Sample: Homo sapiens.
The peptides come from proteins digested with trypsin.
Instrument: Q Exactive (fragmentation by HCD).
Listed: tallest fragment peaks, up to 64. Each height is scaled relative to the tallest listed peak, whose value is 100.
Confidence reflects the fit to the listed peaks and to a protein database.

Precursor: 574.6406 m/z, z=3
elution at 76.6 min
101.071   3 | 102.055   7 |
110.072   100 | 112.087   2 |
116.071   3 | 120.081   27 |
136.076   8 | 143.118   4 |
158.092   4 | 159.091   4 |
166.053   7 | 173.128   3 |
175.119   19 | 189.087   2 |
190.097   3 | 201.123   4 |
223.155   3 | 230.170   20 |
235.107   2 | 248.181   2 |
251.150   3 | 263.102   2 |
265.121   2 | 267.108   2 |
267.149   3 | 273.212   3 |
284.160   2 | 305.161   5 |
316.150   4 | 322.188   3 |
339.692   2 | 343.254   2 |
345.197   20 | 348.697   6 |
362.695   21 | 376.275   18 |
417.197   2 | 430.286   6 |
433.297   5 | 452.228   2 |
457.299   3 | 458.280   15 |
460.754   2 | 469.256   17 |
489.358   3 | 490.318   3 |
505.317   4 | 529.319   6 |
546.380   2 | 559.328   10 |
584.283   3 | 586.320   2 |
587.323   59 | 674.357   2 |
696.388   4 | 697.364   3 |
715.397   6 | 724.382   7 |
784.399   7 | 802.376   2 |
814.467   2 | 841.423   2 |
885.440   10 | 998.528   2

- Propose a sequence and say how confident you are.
  (tmt)-DIEHLTSLDFFR (near certain, 99%)

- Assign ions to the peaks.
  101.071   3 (?) | 102.055   7 (imm. E) |
110.072   100 (imm. H) | 112.087   2 (imm. R-NH3) |
116.071   3 (?) | 120.081   27 (imm. F) |
136.076   8 (?) | 143.118   4 (?) |
158.092   4 (y1-NH3) | 159.091   4 (?) |
166.053   7 (?) | 173.128   3 (int SL-CO) |
175.119   19 (y1) | 189.087   2 (int TS) |
190.097   3 (?) | 201.123   4 (int SL) |
223.155   3 (int HL-CO) | 230.170   20 (cleaved tag) |
235.107   2 (int DF-CO) | 248.181   2 (?) |
251.150   3 (int HL) | 263.102   2 (int DF) |
265.121   2 (?) | 267.108   2 (int EH) |
267.149   3 (?) | 273.212   3 (?) |
284.160   2 (?) | 305.161   5 (y2-NH3) |
316.150   4 (int SLD) | 322.188   3 (y2) |
339.692   2 (?) | 343.254   2 (?) |
345.197   20 (b1) | 348.697   6 (?) |
362.695   21 (b4++) | 376.275   18 (?) |
417.197   2 (int TSLD) | 430.286   6 (a2) |
433.297   5 (?) | 452.228   2 (y3-NH3) |
457.299   3 (?) | 458.280   15 (b2) |
460.754   2 (b6-H2O++) | 469.256   17 (y3) |
489.358   3 (?) | 490.318   3 (?) |
505.317   4 (?) | 529.319   6 (?) |
546.380   2 (?) | 559.328   10 (a3) |
584.283   3 (y4) | 586.320   2 (?) |
587.323   59 (b3) | 674.357   2 (?) |
696.388   4 (a4) | 697.364   3 (y5) |
715.397   6 (?) | 724.382   7 (b4) |
784.399   7 (y6) | 802.376   2 (?) |
814.467   2 (?) | 841.423   2 (?) |
885.440   10 (y7) | 998.528   2 (y8)